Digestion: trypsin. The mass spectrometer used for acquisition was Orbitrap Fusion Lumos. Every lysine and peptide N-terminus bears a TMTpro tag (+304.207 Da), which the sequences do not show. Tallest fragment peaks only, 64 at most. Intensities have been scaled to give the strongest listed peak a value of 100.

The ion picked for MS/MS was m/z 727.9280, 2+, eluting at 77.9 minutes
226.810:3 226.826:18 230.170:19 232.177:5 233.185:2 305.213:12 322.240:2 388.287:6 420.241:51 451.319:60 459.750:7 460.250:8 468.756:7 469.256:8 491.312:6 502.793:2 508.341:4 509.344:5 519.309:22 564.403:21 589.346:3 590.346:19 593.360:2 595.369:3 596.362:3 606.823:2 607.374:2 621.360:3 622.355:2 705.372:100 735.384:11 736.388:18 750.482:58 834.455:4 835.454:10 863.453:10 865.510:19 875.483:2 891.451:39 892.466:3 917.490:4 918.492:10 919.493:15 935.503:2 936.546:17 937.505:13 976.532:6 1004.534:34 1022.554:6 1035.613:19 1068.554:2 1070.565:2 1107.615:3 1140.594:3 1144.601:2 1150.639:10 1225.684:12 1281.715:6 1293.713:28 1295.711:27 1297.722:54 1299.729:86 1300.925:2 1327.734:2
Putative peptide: DVADWLK, firm, 99%
Molecular formula: C55[13C]14H109N11[15N]4O18
Error: -0.8 ppm
Cleavages seen: 6 of 6
Order not fixed by the main ion series: none
Peaks accounted for: tag ion 305.213, b1 420.241, y1 451.319, a2 491.312, b2 519.309, y2 564.403, b3 590.346, b4 705.372, y3 750.482, a5 863.453, y4 865.510, b5 891.451, y5 936.546, b6 1004.534, y6 1035.613